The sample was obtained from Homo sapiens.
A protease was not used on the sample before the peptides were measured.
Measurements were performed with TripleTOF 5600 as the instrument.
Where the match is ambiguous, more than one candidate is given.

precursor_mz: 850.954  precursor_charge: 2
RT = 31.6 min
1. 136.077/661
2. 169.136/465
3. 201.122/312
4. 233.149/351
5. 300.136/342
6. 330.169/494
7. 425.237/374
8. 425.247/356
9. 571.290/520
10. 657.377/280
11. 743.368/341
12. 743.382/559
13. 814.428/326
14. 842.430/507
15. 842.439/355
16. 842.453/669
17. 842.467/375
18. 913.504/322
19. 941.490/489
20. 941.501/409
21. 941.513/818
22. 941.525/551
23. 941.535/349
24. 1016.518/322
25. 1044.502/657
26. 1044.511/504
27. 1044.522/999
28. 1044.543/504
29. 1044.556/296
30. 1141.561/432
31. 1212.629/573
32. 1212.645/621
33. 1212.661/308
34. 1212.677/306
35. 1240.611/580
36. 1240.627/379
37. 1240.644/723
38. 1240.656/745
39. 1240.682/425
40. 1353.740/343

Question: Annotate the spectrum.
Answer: 233.149 y2 | 300.136 int(VCP) | 330.169 y3-H2O | 425.237 int(PVID) | 571.290 b5 | 657.377 y6 | 743.368 b7 | 842.439 b8 | 913.504 a9 | 941.501 b9 | 1016.518 a10 | 1044.511 b10 | 1141.561 b11 | 1212.645 a12 | 1240.627 b12 | 1353.740 b13

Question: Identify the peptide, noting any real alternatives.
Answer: IGRDETAVVCPVIDTI
Reliability: very strong

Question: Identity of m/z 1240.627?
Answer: The peak at m/z 1240.627 is b12: the first 12 residues (IGRDETAVVCPV), charge 1+.

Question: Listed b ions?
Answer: b5, b7, b8, b9, b10, b11, b12 and b13.

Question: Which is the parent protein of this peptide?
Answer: Polypeptide N-acetylgalactosaminyltransferase 4 (GALNT4, Q8N4A0), residues 244 to 259.